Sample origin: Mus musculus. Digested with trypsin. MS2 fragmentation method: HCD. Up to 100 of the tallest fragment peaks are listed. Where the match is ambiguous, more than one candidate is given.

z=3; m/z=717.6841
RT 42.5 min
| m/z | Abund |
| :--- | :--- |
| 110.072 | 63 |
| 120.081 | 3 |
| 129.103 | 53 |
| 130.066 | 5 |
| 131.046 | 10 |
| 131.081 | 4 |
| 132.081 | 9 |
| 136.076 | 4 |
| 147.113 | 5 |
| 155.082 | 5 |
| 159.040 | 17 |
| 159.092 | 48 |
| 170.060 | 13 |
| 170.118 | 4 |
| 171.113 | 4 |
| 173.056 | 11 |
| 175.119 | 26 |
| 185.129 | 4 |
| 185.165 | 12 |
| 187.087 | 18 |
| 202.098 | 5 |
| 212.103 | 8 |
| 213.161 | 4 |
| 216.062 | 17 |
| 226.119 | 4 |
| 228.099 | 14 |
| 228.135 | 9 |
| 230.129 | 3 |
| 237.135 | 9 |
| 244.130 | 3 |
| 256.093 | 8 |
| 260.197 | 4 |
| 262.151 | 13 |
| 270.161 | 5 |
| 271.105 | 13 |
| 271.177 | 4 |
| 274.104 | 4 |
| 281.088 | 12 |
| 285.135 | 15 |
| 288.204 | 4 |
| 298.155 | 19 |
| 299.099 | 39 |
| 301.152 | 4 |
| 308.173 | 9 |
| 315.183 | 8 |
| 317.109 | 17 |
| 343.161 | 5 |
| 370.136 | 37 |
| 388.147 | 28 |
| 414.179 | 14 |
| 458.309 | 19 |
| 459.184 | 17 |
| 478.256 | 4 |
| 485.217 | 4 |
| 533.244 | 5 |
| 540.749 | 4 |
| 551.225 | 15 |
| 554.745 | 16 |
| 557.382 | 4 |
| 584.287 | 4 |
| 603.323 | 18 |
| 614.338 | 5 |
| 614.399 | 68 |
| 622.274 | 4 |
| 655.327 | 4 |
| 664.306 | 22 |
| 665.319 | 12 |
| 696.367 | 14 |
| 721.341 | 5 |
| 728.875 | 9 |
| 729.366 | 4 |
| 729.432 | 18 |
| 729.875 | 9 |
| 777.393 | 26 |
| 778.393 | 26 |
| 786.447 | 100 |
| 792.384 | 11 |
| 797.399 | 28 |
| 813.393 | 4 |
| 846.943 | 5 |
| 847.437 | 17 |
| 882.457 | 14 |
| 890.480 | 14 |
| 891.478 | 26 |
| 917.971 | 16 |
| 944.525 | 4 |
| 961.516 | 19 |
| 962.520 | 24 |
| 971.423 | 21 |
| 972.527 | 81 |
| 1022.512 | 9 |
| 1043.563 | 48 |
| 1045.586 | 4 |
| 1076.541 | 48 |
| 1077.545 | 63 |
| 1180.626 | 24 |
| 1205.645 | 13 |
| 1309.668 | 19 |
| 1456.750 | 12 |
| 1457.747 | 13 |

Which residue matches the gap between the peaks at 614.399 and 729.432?
Peak-to-peak difference 115.033; matches aspartate (D), residue mass 115.027.

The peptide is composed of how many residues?
20 residues long.

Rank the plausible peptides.
(carb)-DGTAAVHFEHAWGDGVAVLR (prob. 0.90)

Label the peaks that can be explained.
175.119 (y1), 288.204 (y2), 458.309 (y4), 557.382 (y5), 614.399 (y6), 729.432 (y7), 786.447 (y8), 972.527 (y9), 1043.563 (y10), 1180.626 (y11), 1309.668 (y12), 728.875 (y13 2+), 797.399 (y14 2+), 846.943 (y15 2+), 882.457 (y16 2+), 917.971 (y17 2+), 159.040 (b1), 216.062 (b2), 317.109 (b3), 388.147 (b4), 459.184 (b5), 971.423 (b9), 554.745 (b10 2+), 271.177 (y2-NH3), 478.256 (y9-NH3 2+), 299.099 (b3-H2O), 370.136 (b4-H2O), 131.046 (a1), 171.113 (AV internal), 173.056 (GD internal), 185.165 (VL-CO internal), 213.161 (VL internal), 226.119 (TAA-H2O internal), 228.135 (GVA internal), 237.135 (VH internal), 244.130 (TAA internal), 285.135 (HF internal), 301.152 (GTAA internal), 308.173 (AVH internal), 343.161 (DGVA internal), 414.179 (HFE internal), 485.217 (FEHA internal), 110.072 (immonium H), 120.081 (immonium F), 159.092 (immonium W)